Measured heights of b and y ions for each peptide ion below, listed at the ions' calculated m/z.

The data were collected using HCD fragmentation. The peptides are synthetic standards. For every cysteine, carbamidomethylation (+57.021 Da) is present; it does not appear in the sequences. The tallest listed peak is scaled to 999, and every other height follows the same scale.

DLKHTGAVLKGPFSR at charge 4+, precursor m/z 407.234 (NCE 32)
(175.12,170) = y1
(229.12,60) = b2
(247.64,70) = b4²⁺
(253.64,390) = y4²⁺
(262.15,180) = y2
(282.15,140) = y5²⁺
(298.16,20) = b5²⁺
(326.67,30) = b6²⁺
(346.20,200) = y6²⁺
(357.21,20) = b3
(362.19,60) = b7²⁺
(374.22,130) = b11³⁺
(378.22,30) = y11³⁺
(402.74,350) = y7²⁺
(409.22,529) = y3
(411.73,50) = b8²⁺
(423.91,90) = y12³⁺
(452.27,100) = y8²⁺
(466.61,110) = y13³⁺
(468.27,10) = b9²⁺
(487.79,110) = y9²⁺
(494.27,50) = b4
(504.30,20) = y14³⁺
(506.27,380) = y4
(516.30,190) = y10²⁺
(563.29,999) = y5
(566.83,120) = y11²⁺
(635.36,90) = y12²⁺
(691.39,250) = y6
(723.38,50) = b7
(804.47,110) = y7
(822.45,60) = b8
(935.53,20) = b9
(1031.60,10) = y10

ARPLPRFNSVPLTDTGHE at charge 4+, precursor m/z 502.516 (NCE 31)
(148.06,90) = y1
(228.15,40) = b2
(285.12,110) = y2
(330.14,20) = y6²⁺
(342.14,70) = y3
(347.20,50) = b9³⁺
(419.76,10) = b7²⁺
(435.20,150) = y8²⁺
(438.28,20) = b4
(443.19,170) = y4
(476.78,160) = b8²⁺
(520.29,989) = b9²⁺
(558.22,160) = y5
(569.83,999) = b10²⁺
(618.35,30) = b11²⁺
(659.26,320) = y6
(674.90,190) = b12²⁺
(725.42,10) = b13²⁺
(772.35,60) = y7
(869.40,130) = y8

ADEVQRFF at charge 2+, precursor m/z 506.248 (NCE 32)
(166.09,220) = y1
(187.07,569) = b2
(299.16,10) = y4²⁺
(313.15,70) = y2
(316.11,340) = b3
(348.70,10) = y5²⁺
(350.17,30) = b6²⁺
(415.18,30) = b4
(469.26,290) = y3
(597.31,999) = y4
(696.38,649) = y5
(699.34,130) = b6
(825.43,509) = y6
(846.41,40) = b7
(940.45,180) = y7

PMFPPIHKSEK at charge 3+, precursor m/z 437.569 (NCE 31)
(147.11,240) = y1
(229.10,280) = b2
(276.16,20) = y2
(314.67,70) = y5²⁺
(363.19,100) = y3
(371.22,20) = y6²⁺
(376.17,70) = b3
(419.74,200) = y7²⁺
(468.27,999) = y8²⁺
(473.22,150) = b4
(491.28,120) = y4
(541.80,120) = y9²⁺
(570.27,40) = b5
(582.80,10) = b10²⁺
(607.32,80) = y10²⁺
(628.34,190) = y5
(683.36,40) = b6
(741.43,50) = y6
(838.48,400) = y7
(935.53,210) = y8
(1082.60,10) = y9

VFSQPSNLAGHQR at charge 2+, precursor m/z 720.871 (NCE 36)
(175.12,60) = y1
(247.14,320) = b2
(303.18,70) = y2
(334.18,80) = b3
(341.19,50) = y6²⁺
(440.24,40) = y3
(462.23,20) = b4
(490.26,140) = y9²⁺
(497.26,150) = y4
(568.30,220) = y5
(681.38,70) = y6
(795.42,90) = y7
(882.45,120) = y8
(944.48,20) = b9
(979.51,999) = y9
(1107.57,40) = y10
(1194.60,180) = y11